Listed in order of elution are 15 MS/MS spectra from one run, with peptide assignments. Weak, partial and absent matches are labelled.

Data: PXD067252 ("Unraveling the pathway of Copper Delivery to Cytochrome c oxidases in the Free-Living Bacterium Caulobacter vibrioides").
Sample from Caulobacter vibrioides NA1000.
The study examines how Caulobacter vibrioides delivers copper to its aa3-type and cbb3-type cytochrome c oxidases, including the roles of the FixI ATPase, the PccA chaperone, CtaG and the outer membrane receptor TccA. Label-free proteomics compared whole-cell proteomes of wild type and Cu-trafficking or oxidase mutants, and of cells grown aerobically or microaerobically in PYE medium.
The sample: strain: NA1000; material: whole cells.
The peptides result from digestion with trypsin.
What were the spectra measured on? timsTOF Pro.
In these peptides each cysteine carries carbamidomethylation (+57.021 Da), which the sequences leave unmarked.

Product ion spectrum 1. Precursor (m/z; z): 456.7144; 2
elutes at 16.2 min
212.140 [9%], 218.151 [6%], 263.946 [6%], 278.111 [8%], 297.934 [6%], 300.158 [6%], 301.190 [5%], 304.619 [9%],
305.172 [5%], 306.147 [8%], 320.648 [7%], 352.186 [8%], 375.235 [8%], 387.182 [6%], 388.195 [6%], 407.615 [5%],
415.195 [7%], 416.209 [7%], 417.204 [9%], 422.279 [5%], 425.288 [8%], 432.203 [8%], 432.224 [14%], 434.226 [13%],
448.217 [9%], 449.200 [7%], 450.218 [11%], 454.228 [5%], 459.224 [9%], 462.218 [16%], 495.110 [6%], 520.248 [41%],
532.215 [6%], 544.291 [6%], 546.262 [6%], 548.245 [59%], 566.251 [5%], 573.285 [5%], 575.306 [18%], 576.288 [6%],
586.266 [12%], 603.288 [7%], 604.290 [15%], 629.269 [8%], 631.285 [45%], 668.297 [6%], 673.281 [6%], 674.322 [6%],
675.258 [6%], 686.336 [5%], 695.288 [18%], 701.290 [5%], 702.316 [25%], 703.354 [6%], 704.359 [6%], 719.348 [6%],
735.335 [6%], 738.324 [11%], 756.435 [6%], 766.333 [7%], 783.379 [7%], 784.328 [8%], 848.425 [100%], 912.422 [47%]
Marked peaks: y2 (218.151), a4 (520.248), b4 (548.245), b5-CH4SO (631.285), b5 (695.288), b6-CH4SO (702.316), y6-H2O (738.324), b6 (766.333), parent (912.422)
Sequence: RFEDM(+15.99)AK
P(correct): 0.90
Mods: oxidation on M5
Matched intensity: 34%
Backbone bonds with an ion: 3 of 6
Neutral mass: 911.414 Da

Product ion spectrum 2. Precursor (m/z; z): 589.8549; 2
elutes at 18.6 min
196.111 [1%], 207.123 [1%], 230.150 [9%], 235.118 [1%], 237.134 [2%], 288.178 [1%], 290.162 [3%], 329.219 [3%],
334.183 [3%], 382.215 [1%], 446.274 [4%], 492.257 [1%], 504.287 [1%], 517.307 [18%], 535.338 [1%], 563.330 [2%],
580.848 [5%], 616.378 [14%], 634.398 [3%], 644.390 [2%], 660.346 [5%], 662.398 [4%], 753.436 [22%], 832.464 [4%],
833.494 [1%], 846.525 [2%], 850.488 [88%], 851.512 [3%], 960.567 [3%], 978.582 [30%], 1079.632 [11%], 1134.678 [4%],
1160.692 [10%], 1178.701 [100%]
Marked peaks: internal-PH-CO (207.123), internal-TK (230.150), internal-PH (235.118), internal-HV (237.134), b3 (329.219), y4 (446.274), y5 (517.307), a5 (535.338), b5 (563.330), parent-H2O^2 (580.848), y6 (616.378), b6-H2O (644.390), b6 (662.398), y7 (753.436), b8 (846.525), y8 (850.488), y9-H2O (960.567), y9 (978.582), y10 (1079.632), parent (1178.701)
Sequence: VTKPHVALTGR
P(correct): 0.99
Mods: none
Matched intensity: 88%
Backbone bonds with an ion: 8 of 10
Neutral mass: 1177.695 Da

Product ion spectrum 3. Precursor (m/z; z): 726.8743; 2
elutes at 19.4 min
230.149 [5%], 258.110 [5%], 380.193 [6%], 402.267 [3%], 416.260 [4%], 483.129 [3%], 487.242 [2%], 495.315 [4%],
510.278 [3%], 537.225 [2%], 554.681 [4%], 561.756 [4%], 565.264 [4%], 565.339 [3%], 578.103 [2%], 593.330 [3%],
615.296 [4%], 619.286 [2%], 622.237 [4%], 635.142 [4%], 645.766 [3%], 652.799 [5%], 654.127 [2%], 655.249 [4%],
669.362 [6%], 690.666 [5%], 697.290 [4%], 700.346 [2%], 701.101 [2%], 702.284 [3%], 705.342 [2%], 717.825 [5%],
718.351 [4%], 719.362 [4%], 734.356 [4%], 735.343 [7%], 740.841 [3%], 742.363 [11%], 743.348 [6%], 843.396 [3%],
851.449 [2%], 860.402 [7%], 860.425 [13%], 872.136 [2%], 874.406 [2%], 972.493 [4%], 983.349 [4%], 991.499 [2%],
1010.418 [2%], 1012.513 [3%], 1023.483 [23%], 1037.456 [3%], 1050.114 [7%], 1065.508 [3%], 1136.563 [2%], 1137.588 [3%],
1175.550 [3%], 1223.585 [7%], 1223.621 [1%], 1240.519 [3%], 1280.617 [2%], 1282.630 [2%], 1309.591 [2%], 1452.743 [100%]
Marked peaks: b2 (230.149), y3 (416.260), b5 (593.330), parent-NH3^2 (718.351), y8-NH3 (843.396), y8 (860.425), y9 (1023.483), y10 (1136.563), y11 (1223.585), parent (1452.743)
Sequence: KTSIYGGSNEIQR
P(correct): 0.90
Mods: none
Matched intensity: 45%
Backbone bonds with an ion: 5 of 12
Neutral mass: 1451.734 Da

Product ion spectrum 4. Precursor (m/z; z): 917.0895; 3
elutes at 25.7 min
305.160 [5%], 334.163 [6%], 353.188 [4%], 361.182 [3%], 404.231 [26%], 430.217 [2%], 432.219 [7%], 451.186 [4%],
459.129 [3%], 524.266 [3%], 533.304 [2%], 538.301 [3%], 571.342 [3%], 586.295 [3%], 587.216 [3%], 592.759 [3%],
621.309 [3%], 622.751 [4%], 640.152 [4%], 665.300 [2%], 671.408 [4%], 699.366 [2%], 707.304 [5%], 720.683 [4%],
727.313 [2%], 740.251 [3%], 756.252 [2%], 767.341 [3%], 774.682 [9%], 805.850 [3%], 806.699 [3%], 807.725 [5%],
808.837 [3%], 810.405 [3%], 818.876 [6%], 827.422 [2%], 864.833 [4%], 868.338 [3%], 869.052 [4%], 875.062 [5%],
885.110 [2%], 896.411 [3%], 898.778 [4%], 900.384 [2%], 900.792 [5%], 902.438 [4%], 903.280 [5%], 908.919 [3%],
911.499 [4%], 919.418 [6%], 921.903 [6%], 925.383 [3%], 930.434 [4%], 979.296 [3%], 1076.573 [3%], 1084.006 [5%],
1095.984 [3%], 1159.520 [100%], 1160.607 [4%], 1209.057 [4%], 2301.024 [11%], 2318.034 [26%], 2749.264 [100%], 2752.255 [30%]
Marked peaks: b5 (432.219), b7 (586.295), y22^2 (1159.520), y23^2 (1209.057), y22-NH3 (2301.024), y22 (2318.034), parent (2749.264)
Sequence: AGGFVPGGASLHNCM(+15.99)SDHGPDVASHKK
P(correct): 0.60
Neutral mass: 2748.247 Da

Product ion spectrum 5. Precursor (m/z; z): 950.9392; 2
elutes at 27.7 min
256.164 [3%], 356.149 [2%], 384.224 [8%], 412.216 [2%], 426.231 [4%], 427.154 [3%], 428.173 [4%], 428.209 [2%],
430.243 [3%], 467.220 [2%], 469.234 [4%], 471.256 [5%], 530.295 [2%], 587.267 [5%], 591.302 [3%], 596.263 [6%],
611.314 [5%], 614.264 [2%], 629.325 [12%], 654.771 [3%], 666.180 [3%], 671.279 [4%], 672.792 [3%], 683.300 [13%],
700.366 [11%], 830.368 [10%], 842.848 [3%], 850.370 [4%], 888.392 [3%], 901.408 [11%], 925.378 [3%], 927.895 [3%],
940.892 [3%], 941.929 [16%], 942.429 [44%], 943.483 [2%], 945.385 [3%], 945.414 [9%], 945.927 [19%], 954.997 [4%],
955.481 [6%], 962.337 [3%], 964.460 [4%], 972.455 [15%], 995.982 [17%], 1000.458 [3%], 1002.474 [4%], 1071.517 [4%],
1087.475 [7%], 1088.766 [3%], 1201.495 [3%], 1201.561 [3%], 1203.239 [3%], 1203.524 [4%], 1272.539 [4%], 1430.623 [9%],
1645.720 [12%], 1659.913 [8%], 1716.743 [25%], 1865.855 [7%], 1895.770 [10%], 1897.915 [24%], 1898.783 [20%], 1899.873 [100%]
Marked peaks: b3 (256.164), b4 (384.224), y3 (467.220), b5 (471.256), y4 (596.263), b7-H2O (611.314), b7 (629.325), y5 (683.300), b8 (700.366), y6 (830.368), y16-NH3^2 (850.370), y7 (901.408), parent-H2O^2 (941.929), parent-NH3^2 (942.429), b11 (1000.458), b12 (1071.517), y9 (1087.475), y10 (1201.495), b13-NH3 (1201.561), y11 (1272.539), y13 (1430.623), y15 (1645.720), y16 (1716.743)
Sequence: AIAQSSAANGEAFSEEYR
P(correct): 0.99
Mods: none
Matched intensity: 40%
Backbone bonds with an ion: 12 of 17
Neutral mass: 1899.864 Da

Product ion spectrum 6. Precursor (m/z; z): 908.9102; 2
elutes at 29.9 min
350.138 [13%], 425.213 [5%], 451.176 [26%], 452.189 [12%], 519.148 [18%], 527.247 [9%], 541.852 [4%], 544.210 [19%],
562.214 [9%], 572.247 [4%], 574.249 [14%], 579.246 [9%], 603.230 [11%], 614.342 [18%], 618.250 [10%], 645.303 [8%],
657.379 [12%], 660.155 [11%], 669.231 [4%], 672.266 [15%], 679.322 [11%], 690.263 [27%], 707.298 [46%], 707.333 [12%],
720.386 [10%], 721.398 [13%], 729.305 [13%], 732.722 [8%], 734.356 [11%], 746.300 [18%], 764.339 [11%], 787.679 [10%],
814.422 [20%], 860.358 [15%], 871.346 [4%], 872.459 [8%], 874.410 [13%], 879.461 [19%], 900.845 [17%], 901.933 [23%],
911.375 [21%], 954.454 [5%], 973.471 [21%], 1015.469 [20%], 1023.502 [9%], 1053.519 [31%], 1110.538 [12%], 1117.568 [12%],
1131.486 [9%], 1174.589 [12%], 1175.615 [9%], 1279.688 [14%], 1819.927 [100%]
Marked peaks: b3 (350.138), b4 (451.176), y9^2 (527.247), b5-NH3 (562.214), y4 (572.247), b5 (579.246), b6-H2O (618.250), b7-NH3 (690.263), b7 (707.298), y14^2 (734.356), b8-H2O (746.300), b8 (764.339), y9 (1053.519), y10 (1110.538), y11-CH4SO (1117.568), y12-CH4SO (1174.589)
Sequence: GEYTQGAGPGIDVYSM(+15.99)R
P(correct): 0.90
Mods: oxidation on M16
Matched intensity: 32%
Backbone bonds with an ion: 6 of 16
Neutral mass: 1815.806 Da

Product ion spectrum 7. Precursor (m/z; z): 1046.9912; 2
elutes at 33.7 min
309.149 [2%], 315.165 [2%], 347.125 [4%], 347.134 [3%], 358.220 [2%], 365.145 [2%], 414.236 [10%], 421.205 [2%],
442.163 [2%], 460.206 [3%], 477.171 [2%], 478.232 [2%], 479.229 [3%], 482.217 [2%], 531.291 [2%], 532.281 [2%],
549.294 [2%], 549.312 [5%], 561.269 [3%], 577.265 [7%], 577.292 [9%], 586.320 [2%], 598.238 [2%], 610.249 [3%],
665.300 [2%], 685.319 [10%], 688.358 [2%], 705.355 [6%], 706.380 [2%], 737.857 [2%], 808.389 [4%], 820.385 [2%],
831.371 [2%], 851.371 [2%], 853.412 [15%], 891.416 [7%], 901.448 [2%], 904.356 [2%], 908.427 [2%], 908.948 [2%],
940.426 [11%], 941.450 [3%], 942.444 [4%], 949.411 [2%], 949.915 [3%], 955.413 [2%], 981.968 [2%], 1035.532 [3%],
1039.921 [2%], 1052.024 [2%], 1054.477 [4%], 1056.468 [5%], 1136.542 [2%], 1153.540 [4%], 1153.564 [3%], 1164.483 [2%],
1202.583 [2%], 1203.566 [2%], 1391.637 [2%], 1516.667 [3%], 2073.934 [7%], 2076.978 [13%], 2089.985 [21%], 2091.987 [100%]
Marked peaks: internal-NSL (315.165), b3-H2O (347.134), b3 (365.145), internal-NSLV (414.236), internal-AYVS (421.205), b4 (478.232), b5 (577.292), internal-PAPNDD (610.249), y6 (685.319), b7 (705.355), y16^2 (808.389), b8 (820.385), y8 (853.412), b9 (891.416), y18^2 (908.427), y9 (940.426), b10 (1054.477), b11-NH3 (1136.542), b11 (1153.564), y11 (1202.583), b14-NH3 (1391.637), y15 (1516.667)
Sequence: YNSLVGADAYVSPAPNDDPK
P(correct): 0.99
Mods: none
Matched intensity: 31%
Backbone bonds with an ion: 11 of 19
Neutral mass: 2091.968 Da

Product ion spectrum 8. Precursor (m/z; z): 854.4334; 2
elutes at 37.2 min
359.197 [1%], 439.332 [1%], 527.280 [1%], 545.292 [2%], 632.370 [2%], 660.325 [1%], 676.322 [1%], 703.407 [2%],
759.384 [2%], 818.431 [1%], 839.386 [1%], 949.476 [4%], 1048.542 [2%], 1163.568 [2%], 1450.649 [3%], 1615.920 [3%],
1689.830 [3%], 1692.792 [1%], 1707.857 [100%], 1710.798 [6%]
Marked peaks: b5-H2O (527.280), b5 (545.292), y6 (632.370), y7 (703.407), b7 (759.384), y8 (818.431), y9 (949.476), y10 (1048.542), y11 (1163.568), parent (1707.857)
Sequence: KTESVDVMDALGSSIR
P(correct): 0.90
Mods: none
Matched intensity: 84%
Backbone bonds with an ion: 6 of 15
Neutral mass: 1706.852 Da

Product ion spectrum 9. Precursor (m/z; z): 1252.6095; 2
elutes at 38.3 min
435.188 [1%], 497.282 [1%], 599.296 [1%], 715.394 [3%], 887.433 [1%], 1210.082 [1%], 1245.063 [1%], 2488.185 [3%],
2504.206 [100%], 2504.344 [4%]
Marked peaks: y5 (497.282), y12-NH3^2 (599.296), y7 (715.394), y9 (887.433), parent (2504.206)
Sequence: LGVSEGTFEANANLVDGDAFGGHVK
P(correct): 0.30
Could also be: IGVSEGTFEANANLVDGDAFGGHVK (prob. 0.30)
Leucine and isoleucine cannot be told apart here.
Neutral mass: 2503.204 Da

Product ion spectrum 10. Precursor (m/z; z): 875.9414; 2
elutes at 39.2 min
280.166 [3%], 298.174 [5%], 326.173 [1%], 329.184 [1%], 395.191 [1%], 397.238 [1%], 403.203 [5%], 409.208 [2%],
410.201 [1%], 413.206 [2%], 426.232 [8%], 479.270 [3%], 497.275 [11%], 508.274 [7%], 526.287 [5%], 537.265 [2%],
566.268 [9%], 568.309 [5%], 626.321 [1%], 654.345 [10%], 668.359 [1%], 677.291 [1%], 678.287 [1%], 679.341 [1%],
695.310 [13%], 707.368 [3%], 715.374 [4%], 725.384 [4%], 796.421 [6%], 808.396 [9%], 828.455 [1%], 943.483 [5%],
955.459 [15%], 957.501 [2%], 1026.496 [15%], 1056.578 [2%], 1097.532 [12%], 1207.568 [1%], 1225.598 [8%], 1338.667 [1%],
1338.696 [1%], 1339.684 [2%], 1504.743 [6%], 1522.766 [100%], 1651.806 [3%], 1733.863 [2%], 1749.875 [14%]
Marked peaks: a3 (298.174), b3 (326.173), internal-SLQ (329.184), b4-H2O (395.191), y4 (403.203), b4 (413.206), internal-PSLQ (426.232), internal-PSLQA (497.275), b5-H2O (508.274), b5 (526.287), y5 (566.268), internal-PSLQAA (568.309), b6 (654.345), y6-H2O (677.291), y6-NH3 (678.287), y6 (695.310), b7-H2O (707.368), b7 (725.384), b8 (796.421), y7 (808.396), b9 (943.483), y8 (955.459), y9 (1026.496), b10 (1056.578), y10 (1097.532), y11-H2O (1207.568), y11 (1225.598), y12 (1338.667), y14-H2O (1504.743), y14 (1522.766), y15 (1651.806)
Sequence: VEPSLQAAFIEYGGNR
P(correct): 0.99
Mods: none
Matched intensity: 87%
Backbone bonds with an ion: 12 of 15
Neutral mass: 1749.868 Da

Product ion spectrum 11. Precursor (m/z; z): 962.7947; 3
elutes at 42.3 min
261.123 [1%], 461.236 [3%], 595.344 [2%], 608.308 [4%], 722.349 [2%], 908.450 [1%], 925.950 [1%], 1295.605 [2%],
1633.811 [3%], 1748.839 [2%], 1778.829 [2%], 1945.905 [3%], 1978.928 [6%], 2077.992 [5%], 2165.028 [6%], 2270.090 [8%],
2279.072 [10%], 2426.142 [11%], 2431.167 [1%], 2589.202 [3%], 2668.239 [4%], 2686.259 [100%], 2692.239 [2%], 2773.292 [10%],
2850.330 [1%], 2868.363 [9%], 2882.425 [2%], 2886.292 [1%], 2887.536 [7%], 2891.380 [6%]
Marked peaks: internal-PY (261.123), b4 (461.236), b5 (608.308), b6 (722.349), b8 (908.450), y15 (1633.811), y16 (1748.839), y18 (1978.928), y19 (2077.992), y20 (2165.028), y21 (2279.072), y22 (2426.142), y23 (2589.202), y24-H2O (2668.239), y24 (2686.259), y25 (2773.292)
Sequence: LSPYFNSVETDGRPDDFGQTLAMIGR
P(correct): 0.90
Mods: none
Matched intensity: 78%
Backbone bonds with an ion: 10 of 25
Neutral mass: 2885.362 Da

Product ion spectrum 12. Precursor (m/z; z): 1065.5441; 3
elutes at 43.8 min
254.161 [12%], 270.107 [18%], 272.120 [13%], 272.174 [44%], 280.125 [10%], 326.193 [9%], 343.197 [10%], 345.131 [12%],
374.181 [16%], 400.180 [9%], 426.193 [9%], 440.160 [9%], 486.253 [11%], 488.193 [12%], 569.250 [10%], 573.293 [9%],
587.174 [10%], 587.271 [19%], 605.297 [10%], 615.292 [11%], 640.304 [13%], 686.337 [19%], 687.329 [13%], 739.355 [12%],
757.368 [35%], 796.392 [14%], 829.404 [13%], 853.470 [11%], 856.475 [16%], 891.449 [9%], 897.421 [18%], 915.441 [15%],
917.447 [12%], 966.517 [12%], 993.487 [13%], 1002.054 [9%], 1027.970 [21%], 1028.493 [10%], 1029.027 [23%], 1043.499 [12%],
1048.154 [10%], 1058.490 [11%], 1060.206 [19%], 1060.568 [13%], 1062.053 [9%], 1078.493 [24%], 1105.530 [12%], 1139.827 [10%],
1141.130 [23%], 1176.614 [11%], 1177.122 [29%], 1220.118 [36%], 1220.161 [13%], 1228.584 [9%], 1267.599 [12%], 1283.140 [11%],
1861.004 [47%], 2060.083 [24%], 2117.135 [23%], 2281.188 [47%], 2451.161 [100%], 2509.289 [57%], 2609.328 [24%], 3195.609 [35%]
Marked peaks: y2-H2O (254.161), b3 (272.120), y2 (272.174), b5 (488.193), b6-H2O (569.250), b6 (587.271), b7 (686.337), b8-H2O (739.355), b8 (757.368), y7 (856.475), b10-H2O (897.421), b10 (915.441), y17^2 (966.517), y18^2 (1002.054), b11 (1078.493), y16 (1861.004), y19 (2060.083), y20 (2117.135), y24 (2509.289)
Sequence: AEASEVVASAYGGAAPVFGSQYIIPKPFDPR
P(correct): 0.90
Mods: none
Matched intensity: 36%
Backbone bonds with an ion: 13 of 30
Neutral mass: 3193.610 Da

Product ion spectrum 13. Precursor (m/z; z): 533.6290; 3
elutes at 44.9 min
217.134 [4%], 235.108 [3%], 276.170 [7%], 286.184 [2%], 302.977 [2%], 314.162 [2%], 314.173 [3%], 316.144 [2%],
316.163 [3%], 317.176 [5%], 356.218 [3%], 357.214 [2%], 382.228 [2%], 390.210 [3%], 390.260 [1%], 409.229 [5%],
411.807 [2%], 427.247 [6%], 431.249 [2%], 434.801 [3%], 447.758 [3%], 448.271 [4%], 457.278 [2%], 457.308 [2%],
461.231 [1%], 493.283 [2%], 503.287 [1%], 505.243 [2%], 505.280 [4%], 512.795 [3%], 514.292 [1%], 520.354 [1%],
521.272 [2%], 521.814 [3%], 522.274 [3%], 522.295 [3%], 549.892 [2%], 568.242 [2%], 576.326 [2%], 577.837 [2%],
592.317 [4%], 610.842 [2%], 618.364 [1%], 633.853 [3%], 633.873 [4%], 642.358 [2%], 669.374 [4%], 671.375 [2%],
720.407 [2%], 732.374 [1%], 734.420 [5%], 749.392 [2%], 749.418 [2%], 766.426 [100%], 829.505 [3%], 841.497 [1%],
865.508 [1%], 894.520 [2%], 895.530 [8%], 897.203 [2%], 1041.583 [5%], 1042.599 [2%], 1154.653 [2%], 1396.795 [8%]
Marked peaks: internal-YA (235.108), internal-FK (276.170), b3 (316.163), internal-LEL (356.218), y7^2 (447.758), internal-LELF (503.287), y4-NH3 (505.280), internal-PFIY (521.272), y4 (522.295), y9^2 (577.837), y10-NH3^2 (633.853), y10^2 (642.358), y5 (669.374), y12^2 (734.420), y6-NH3 (749.392), y6 (766.426), y7 (894.520), y8 (1041.583), y9 (1154.653), y11 (1396.795)
Sequence: MALELFKPFIYAR
P(correct): 0.99
Mods: none
Matched intensity: 59%
Backbone bonds with an ion: 9 of 12
Neutral mass: 1597.865 Da

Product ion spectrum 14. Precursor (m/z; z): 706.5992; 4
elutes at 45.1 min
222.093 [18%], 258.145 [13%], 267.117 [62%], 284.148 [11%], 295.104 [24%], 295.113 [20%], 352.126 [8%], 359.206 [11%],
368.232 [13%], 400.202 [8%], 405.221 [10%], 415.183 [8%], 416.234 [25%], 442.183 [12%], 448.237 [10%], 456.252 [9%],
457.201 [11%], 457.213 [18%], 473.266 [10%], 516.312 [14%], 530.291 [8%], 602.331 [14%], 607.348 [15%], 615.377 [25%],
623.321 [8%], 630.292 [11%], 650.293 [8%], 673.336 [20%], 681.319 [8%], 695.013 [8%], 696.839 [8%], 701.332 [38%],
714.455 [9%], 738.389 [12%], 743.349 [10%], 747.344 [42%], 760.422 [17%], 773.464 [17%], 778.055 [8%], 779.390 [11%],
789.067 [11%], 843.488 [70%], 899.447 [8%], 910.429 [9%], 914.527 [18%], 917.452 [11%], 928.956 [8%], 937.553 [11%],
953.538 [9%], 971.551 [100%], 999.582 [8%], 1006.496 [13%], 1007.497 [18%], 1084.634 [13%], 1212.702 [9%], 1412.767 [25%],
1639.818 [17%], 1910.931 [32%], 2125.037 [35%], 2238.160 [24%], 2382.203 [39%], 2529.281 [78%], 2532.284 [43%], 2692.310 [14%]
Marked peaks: internal-GSL (258.145), a2 (267.117), b2 (295.113), b3 (442.183), y6 (650.293), b6-H2O (681.319), y7 (747.344), y9-H2O (899.447), y9 (917.452), y19^2 (1006.496), y15 (1639.818), y18 (1910.931), y20 (2125.037), y21 (2238.160), y23 (2382.203), y24 (2529.281), y25 (2692.310)
Sequence: MYFGSLLTGVDHLPHTHGLPGNTCAK
P(correct): 0.90
Mods: only the fixed ones
Matched intensity: 35%
Backbone bonds with an ion: 11 of 25
Neutral mass: 2822.368 Da

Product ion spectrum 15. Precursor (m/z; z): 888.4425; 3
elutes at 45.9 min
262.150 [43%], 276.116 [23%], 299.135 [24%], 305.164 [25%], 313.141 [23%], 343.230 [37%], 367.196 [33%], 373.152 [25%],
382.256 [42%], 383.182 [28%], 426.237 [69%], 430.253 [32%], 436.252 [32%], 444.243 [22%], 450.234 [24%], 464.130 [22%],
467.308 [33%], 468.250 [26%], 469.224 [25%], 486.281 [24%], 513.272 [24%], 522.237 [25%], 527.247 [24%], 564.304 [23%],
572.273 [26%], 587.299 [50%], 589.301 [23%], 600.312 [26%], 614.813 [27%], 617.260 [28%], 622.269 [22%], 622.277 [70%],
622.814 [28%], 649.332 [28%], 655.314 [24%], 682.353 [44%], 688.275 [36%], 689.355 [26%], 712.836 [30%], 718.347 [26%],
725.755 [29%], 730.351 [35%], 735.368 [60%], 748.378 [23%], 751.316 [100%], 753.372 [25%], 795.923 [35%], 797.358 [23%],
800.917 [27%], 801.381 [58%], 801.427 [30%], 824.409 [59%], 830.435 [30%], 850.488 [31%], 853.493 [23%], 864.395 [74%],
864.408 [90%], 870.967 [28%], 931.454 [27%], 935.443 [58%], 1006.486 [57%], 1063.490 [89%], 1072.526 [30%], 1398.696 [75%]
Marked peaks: y2 (262.150), b5-H2O (426.237), b5 (444.243), y6 (622.277), y7 (751.316), y8 (864.408), b10 (931.454), y9 (935.443), y10 (1006.486), y11 (1063.490), b15-H2O (1398.696)
Sequence: ATGTIMAADVEIAATAIGAALETSGDSR
P(correct): 0.90
Mods: none
Matched intensity: 30%
Backbone bonds with an ion: 9 of 27
Neutral mass: 2662.306 Da